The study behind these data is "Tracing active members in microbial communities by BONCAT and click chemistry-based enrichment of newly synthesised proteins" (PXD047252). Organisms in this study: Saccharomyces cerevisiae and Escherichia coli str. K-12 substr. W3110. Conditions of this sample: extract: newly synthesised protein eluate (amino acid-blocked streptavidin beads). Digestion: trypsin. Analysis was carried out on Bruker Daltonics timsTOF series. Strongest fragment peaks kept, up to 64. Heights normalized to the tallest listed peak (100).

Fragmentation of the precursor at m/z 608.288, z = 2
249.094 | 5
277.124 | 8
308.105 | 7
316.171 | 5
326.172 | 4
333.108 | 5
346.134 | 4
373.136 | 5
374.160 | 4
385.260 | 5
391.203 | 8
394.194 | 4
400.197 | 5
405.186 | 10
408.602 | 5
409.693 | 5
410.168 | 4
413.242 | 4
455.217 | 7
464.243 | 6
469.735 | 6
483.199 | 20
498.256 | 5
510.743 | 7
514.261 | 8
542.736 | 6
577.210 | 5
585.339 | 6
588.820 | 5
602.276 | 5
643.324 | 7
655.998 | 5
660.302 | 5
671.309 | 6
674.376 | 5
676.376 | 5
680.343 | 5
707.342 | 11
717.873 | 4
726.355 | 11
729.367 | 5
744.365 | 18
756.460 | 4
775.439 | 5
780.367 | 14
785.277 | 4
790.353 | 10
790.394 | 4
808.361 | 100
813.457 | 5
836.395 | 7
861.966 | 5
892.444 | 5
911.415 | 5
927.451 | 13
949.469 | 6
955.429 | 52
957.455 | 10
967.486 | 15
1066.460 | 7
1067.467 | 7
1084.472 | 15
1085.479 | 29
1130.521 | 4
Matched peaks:
b4	483.199
b9^2	542.736
internal-PVEFE	602.276
b7-CH4SO	744.365
a7	780.367
b7-H2O	790.353
b7	808.361
y8-H2O	949.469
b8	955.429
y8	967.486
b9-H2O	1066.460
b9-H2O iso1	1067.467
b9	1084.472
Peptide call: M[Oxidation]TPHPVEFEL [secure, 99%]
Calculated monoisotopic mass: 1214.5642 Da
Source protein: Glutamine synthetase (glnA, P0A9C7)
Location: 456-465
Protein's organism: Escherichia coli
Observed mass: 1214.561 Da
Peptide ends: one end was not made by the enzyme
Order not fixed by the main ion series: M1-T2, P3-H4, P5-E7